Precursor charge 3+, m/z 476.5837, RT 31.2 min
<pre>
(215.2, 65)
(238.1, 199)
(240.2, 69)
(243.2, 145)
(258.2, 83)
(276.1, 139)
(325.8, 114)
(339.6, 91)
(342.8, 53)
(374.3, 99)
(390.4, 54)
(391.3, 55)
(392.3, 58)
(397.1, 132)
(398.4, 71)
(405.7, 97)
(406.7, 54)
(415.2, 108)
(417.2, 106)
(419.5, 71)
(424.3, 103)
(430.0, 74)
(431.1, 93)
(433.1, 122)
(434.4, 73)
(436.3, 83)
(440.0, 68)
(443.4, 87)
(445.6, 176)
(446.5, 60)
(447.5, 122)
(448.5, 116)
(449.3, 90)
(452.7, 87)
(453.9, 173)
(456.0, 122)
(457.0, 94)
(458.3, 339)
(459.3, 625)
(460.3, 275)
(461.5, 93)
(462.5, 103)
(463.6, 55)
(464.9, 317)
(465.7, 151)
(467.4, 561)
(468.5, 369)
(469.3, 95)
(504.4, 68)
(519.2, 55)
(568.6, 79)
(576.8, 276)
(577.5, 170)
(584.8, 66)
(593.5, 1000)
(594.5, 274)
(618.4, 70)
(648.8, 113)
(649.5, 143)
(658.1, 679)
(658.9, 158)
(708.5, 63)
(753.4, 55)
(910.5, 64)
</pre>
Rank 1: IEKPIN(deam)NNLDEK [tentative, 50%]; IEKPINN(deam)NLDEK [tentative, 45%]
The doubt is over which residue is modified.
Measured neutral mass: 1426.729 Da
Annotated peaks, assuming the first: 215.2 = a2, 243.2 = b2, 258.2 = y2-H2O, 276.1 = y2, 391.3 = y3, 405.7 = b7^2+, 424.3 = y7^2+, 453.9 = b8-H2O^2+, 504.4 = y4, 519.2 = b9^2+, 576.8 = b10^2+, 593.5 = y10^2+, 618.4 = y5, 658.1 = y11^2+

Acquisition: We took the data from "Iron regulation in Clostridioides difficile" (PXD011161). The specimen is from Clostridioides difficile 050-P50-2011. The sample: material: cells (cytoplasmic proteome); genotype: wild type; treatment: low iron; dose: 0.2 µM iron; time: exponential growth phase; medium: Clostridium difficile minimal medium (CDMM). Proteins were proteolysed with trypsin. Instrument used: LTQ Orbitrap Elite. Fragmentation used: CID. Fragment masses are of low resolution, good to about 0.5 m/z.